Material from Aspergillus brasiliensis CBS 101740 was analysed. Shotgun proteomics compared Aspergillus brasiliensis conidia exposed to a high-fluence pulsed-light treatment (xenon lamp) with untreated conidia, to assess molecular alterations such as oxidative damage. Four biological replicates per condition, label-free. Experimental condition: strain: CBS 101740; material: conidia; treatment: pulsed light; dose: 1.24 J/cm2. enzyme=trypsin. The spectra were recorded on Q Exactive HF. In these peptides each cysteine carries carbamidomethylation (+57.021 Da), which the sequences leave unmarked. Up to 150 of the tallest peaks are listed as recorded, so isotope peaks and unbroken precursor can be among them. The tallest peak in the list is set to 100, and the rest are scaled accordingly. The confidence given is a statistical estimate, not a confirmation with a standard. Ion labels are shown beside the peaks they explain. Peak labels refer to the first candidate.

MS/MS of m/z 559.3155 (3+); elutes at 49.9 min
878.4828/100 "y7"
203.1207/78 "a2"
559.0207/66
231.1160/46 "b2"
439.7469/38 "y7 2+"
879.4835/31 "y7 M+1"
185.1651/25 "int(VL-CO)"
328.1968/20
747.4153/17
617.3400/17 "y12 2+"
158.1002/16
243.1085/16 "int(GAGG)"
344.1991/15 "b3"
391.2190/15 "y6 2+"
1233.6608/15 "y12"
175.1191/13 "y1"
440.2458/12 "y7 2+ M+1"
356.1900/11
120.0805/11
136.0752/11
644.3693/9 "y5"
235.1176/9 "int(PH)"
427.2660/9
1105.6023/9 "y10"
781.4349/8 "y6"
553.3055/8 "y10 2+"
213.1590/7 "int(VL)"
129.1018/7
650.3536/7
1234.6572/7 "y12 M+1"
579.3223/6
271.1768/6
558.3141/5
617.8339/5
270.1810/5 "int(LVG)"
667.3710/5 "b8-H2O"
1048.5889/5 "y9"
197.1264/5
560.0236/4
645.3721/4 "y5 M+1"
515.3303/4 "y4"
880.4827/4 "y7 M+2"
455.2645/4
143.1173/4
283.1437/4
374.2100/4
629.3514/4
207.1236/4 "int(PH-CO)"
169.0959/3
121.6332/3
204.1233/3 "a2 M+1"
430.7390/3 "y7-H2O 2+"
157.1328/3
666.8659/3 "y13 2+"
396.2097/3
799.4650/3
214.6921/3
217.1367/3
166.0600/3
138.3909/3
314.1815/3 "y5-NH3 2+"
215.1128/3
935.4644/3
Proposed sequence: MVLVGAGGIPHEQLVR [99%]
Mods: none
Molecular formula: C74H126N22O20S
Calculated monoisotopic mass: 1674.9239 Da
Precursor mass error: +0.4 ppm
Backbone bonds with an ion: 10 of 15
Protein's organism: Aspergillus brasiliensis
Observed mass: 1674.925 Da
Residues the ladder does not order: M1-V2, G5-A6, G8-I9, Q13-V15